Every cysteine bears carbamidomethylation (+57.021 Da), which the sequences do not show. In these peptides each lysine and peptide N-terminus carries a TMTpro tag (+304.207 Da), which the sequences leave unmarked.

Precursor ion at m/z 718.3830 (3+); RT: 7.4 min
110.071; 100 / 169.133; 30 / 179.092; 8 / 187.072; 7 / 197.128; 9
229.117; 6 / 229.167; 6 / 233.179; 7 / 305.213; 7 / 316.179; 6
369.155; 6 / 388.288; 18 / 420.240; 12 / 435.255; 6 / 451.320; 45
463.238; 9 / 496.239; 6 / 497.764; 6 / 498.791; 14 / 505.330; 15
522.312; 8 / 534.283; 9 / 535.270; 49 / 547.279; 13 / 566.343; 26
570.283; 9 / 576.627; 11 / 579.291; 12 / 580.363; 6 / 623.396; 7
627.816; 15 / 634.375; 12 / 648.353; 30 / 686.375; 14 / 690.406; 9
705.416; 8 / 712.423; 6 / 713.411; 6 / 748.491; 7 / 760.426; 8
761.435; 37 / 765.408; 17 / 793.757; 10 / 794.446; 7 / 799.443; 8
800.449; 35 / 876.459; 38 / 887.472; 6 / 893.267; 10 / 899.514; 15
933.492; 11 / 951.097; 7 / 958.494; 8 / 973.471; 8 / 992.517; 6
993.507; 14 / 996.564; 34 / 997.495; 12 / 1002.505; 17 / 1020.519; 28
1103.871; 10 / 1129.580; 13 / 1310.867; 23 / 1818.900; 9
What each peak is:
451.320  y1 +K
566.343  y2 +D
713.411  y3 +F
800.449  y4 +S
899.514  y5 +V
996.564  y6 +P
498.791  y6^2
420.240  b1 +D
535.270  b2 +D
648.353  b3 +I
761.435  b4 +L
876.459  b5 +N(+0.98)
933.492  b6 +G
1020.519  b7 +S
579.291  b8^2 +H
627.816  b9^2 +P
1002.505  b7-18
570.283  b8-18^2
992.517  a7
169.133  internal PV-28
197.128  internal PV
229.117  internal DI
110.071  H immonium
305.213  tag ion
Match: DDILN(+0.98)GSHPVSFDK
Match confidence: confident
PTMs: deamidation on N5; Calculated monoisotopic mass: 2152.1297 Da; Precursor error: -1.2 ppm; Bond coverage: 13 of 13; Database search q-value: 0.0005; Protein: Talin-1 (TLN1, Q9Y490); Residues: 221-234; Residues whose order the peaks leave open: none

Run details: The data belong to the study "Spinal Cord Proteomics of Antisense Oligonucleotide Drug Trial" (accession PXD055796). In terms of species, the sample is from Homo sapiens. Sample details: run type: fraction series; material: spinal cord tissue; extract: high-pH reversed-phase peptide fraction; fraction: 60. Protease for the digest: trypsin. Acquisition: HCD on Orbitrap Astral.